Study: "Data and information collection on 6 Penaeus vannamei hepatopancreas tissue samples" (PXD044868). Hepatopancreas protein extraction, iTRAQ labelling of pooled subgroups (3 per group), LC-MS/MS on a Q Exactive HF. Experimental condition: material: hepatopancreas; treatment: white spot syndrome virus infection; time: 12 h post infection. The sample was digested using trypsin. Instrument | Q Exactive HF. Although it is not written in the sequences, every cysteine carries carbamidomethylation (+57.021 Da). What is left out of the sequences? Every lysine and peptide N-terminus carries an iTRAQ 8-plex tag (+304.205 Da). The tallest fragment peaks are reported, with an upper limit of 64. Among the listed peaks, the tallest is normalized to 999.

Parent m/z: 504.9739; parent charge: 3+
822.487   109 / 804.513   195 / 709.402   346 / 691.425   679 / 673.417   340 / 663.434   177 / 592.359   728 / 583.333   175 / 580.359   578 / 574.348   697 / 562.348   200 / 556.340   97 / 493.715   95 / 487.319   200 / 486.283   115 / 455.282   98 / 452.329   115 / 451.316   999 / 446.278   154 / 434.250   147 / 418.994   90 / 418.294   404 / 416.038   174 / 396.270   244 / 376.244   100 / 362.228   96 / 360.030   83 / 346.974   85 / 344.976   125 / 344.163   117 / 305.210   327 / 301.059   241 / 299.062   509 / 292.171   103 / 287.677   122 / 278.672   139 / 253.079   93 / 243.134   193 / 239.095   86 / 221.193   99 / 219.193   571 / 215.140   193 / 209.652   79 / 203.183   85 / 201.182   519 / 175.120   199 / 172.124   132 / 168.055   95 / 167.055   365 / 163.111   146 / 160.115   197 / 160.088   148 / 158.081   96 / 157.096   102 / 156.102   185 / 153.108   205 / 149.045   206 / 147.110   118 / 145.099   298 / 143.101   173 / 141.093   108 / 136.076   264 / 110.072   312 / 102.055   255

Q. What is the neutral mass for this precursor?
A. Result 1511.900 Da; calc: (m/z − 1.00728) × 3.

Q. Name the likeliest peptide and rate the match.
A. LSSVLEEK (confidence 99%)

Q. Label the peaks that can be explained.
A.
imm E: 102.055
cleaved tag: 305.210
b1: 418.294
y1: 451.316
b2-H2O: 487.319
y2-H2O: 562.348
b3-H2O: 574.348
y2: 580.359
b3: 592.359
a4: 663.434
b4-H2O: 673.417
b4: 691.425
y3: 709.402
b5: 804.513
y4: 822.487

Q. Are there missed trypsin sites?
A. No missed cleavages.

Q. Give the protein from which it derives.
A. Uncharacterized protein (C7M84_024984, A0A3R7SYM5), residues 387 to 394 (shared; other genes: 1).

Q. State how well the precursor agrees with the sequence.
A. The computed m/z is 504.9746; the error is therefore -1.4 ppm.

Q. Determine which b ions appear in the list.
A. b1, b3, b4 and b5.